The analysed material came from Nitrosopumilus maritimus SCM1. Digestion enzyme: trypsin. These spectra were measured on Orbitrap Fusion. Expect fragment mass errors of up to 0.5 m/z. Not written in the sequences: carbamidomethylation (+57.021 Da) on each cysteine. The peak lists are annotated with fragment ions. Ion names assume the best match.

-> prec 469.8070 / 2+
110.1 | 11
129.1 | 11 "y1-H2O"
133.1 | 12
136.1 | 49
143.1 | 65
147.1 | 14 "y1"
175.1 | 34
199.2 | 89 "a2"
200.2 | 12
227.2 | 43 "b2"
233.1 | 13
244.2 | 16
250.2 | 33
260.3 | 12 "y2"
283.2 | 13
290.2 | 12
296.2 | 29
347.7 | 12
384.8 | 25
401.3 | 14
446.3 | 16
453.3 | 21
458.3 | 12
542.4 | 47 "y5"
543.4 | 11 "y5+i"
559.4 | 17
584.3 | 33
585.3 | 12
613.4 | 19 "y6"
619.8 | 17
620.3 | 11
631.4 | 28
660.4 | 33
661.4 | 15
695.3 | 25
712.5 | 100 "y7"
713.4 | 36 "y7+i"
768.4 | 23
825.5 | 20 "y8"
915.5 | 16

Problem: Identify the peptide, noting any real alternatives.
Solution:
- IIVAPANIK | 99%

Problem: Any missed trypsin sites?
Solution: Count: 0.

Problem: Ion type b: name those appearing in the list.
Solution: b2.